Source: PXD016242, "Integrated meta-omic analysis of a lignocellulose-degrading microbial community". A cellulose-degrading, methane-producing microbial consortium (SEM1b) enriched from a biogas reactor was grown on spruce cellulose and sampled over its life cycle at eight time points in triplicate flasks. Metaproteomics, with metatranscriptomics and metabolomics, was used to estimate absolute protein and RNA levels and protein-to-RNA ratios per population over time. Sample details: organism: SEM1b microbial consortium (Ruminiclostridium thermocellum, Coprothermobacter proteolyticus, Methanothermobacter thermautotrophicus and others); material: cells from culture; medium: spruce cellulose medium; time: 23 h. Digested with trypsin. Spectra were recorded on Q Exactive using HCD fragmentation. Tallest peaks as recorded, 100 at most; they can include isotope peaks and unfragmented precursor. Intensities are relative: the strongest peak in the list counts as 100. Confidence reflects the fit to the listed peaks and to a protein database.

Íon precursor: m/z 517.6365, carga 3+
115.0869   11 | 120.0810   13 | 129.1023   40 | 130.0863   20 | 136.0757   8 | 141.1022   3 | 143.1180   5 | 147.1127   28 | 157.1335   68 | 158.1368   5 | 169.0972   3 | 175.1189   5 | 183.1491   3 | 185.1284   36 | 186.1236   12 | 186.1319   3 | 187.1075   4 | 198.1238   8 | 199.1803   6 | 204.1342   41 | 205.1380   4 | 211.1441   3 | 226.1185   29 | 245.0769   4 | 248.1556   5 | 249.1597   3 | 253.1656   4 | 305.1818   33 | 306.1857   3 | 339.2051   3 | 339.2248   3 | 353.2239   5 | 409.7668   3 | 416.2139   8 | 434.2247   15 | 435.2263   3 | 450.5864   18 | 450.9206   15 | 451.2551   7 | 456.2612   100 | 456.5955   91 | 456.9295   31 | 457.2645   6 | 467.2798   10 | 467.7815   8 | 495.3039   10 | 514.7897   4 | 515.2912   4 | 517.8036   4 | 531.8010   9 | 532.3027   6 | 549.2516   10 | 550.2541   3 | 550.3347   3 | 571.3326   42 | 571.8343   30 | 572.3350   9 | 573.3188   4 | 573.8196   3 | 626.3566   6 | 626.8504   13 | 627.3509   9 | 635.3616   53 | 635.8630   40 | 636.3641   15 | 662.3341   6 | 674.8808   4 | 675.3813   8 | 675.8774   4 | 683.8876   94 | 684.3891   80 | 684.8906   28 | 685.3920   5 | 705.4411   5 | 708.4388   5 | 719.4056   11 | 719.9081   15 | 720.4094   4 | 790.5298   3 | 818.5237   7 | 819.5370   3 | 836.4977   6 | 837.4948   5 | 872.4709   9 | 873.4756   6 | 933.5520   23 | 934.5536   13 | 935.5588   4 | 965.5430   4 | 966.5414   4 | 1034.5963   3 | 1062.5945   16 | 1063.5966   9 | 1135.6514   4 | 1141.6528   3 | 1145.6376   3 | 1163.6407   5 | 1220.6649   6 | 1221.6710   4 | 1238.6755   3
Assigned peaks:
y1 +K: 147.1127
y2 +G: 204.1342
y3 +T: 305.1818
y4 +E: 434.2247
y5 +D: 549.2516
y6 +L: 662.3341
y8 +PL: 872.4709
y9++ +R: 514.7897
y10 +I: 1141.6528
y10++: 571.3326
y11++ +Q: 635.3616
y12++ +P: 683.8876
y12+++: 456.2612
y13++ +A: 719.4056
b2 +LA: 185.1284
y1-H2O: 129.1023
y1-NH3: 130.0863
y2-H2O: 186.1236
y2-NH3: 187.1075
y4-H2O: 416.2139
y11-H2O++: 626.3566
y11-NH3++: 626.8504
y12-H2O++: 674.8808
b10-H2O++: 550.3347
a2: 157.1335
int. AP-CO: 141.1022
int. AP: 169.0972
int. PL-CO: 183.1491
int. PQ-CO: 198.1238
int. PL: 211.1441
int. PQ: 226.1185
int. DE: 245.0769
int. PQI: 339.2051
int. PQIR: 495.3039
int. PQIRPL: 705.4411
a2 iso1: 158.1368
b2 iso1: 186.1319
y2 iso1: 205.1380
y3 iso1: 306.1857
y4 iso1: 435.2263
y12+++ iso1: 456.5955
y12+++ iso2: 456.9295
y12+++ iso3: 457.2645
y9++ iso1: 515.2912
y5 iso1: 550.2541
y10++ iso1: 571.8343
y10++ iso2: 572.3350
y11-NH3++ iso1: 627.3509
y11++ iso1: 635.8630
y11++ iso2: 636.3641
y12++ iso1: 684.3891
y12++ iso2: 684.8906
y12++ iso3: 685.3920
y13++ iso1: 719.9081
y13++ iso2: 720.4094
y8 iso1: 873.4756
Top hit: LAPQIRPLLDETGK, 0.99
Mods: none | Cleavages seen: 12 of 13 | Order not fixed by the main ion series: P7-L8